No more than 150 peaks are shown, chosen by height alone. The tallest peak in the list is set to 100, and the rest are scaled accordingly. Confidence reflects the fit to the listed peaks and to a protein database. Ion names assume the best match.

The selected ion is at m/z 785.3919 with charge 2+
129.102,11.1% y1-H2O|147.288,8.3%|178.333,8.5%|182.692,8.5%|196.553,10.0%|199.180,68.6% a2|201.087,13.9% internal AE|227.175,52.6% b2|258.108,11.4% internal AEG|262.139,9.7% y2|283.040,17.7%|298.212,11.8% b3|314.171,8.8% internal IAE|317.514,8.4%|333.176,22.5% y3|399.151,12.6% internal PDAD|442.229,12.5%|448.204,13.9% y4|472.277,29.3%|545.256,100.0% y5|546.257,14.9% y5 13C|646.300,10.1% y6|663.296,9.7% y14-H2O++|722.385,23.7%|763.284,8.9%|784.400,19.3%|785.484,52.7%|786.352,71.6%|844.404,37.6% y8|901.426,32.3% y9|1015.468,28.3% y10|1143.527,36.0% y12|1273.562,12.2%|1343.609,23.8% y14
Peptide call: IIAEGANGPTTPDADK
Posterior probability: 0.99
Alternatives: none in contention
Formula: C66H108N18O26 | Theoretical neutral mass: 1568.7682 Da | Precursor mass error: +0.7 ppm | Order not fixed by the main ion series: G5-A6, P9-T10, D15-K16

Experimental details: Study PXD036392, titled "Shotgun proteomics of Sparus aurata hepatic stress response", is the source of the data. The sample was sourced from Sparus aurata. Conditions of this sample: material: liver; trial: net handling; time: 45 days. Proteins were subjected to digestion with trypsin. Analysis was carried out on Q Exactive.